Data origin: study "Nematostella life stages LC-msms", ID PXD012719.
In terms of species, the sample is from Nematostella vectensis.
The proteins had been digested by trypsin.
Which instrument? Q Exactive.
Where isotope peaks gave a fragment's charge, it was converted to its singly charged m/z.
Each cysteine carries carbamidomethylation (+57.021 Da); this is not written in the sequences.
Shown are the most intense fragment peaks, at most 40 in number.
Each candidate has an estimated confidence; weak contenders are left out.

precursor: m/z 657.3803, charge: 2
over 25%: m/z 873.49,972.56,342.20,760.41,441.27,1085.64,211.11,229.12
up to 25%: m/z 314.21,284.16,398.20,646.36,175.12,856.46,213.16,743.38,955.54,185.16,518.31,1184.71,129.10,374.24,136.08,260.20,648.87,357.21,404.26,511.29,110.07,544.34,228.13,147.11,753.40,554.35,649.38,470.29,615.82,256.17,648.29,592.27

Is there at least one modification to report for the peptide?
Yes. Modification entry: acetylation on the N-terminus.

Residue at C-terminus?
R, that is, arginine.

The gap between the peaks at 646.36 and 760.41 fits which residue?
Measured gap 114.05 versus residue mass 114.04: a match to asparagine (N).

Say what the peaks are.
175.12 [y1]; 404.26 [y3]; 518.31 [y4]; 646.36 [y5]; 760.41 [y6]; 873.49 [y7]; 972.56 [y8]; 1085.64 [y9]; 1184.71 [y10]; 229.12 [b2]; 342.20 [b3]; 441.27 [b4]; 554.35 [b5]; 743.38 [y6-NH3]; 856.46 [y7-NH3]; 955.54 [y8-NH3]; 211.11 [b2-H2O]; 314.21 [a3]; 648.87 [parent-NH3++]; 185.16 [VI-CO internal]; 213.16 [VI internal]; 228.13 [LN internal]

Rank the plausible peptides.
1) [Acetyl]-SVIVLNQNTKR | 99%

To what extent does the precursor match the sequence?
The computed m/z is 657.3804; the error is therefore -0.2 ppm.

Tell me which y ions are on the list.
y1, y3, y4, y5, y6, y7, y8, y9 and y10.

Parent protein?
T-complex protein 1 subunit gamma (NEMVEDRAFT_v1g237354, A7SLL4), residues 2 to 12 (not unique: other genes encoding it, 1).